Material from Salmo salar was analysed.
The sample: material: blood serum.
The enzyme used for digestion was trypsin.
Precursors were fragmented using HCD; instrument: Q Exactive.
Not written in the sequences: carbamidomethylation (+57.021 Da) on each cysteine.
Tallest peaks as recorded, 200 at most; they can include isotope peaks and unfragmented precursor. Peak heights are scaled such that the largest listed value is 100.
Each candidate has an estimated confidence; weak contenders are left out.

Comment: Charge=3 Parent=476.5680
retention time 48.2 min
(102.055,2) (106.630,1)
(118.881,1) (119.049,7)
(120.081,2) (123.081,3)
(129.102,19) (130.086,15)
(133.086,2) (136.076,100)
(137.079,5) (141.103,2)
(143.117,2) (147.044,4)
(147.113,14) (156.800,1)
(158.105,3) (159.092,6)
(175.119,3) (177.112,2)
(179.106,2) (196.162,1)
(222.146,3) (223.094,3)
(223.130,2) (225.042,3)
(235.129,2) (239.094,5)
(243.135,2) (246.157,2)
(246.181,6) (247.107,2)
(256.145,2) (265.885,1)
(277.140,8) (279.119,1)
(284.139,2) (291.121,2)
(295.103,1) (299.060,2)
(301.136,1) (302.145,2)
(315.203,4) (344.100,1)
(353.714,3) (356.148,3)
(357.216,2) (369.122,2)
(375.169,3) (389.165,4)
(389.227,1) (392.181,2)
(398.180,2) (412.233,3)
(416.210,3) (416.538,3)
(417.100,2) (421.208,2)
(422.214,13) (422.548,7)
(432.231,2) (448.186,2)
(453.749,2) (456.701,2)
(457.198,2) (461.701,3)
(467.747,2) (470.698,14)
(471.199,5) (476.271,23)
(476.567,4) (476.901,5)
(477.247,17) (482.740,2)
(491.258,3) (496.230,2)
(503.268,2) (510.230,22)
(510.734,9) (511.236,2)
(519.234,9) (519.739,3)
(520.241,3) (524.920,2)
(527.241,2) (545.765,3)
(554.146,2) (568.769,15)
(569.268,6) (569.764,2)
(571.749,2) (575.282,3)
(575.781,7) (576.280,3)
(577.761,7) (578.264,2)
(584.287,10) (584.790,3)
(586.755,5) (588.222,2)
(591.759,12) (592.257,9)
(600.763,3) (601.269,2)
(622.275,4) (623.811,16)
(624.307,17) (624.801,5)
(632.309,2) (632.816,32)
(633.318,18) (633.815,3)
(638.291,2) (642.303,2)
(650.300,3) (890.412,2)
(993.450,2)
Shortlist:
1. YPWNIVEIEVK plus a calcium ion in place of two protons (+37.947 Da), site not determined, 90%
Neutral mass: 1426.682 Da
Peak labels: 102.055 immonium E; 129.102 y1-H2O; 130.086 y1-NH3; 136.076 immonium Y; 137.079 immonium Y 13C; 147.113 y1; 159.092 immonium W; 243.135 int IE; 246.181 y2; 256.145 int PW-CO; 284.139 int PW; 357.216 y3-H2O; 398.180 int PWN; 422.214 y10+++; 422.548 y10+++ 13C; 476.567 p+++; 476.901 p+++ 13C; 482.740 y8-NH3++; 575.282 y9-H2O++; 575.781 y9-NH3++; 576.280 y9-NH3++ 13C; 584.287 y9++; 584.790 y9++ 13C; 623.811 y10-H2O++; 624.307 y10-NH3++; 632.816 y10++; 633.318 y10++ 13C; 633.815 y10++ 13C2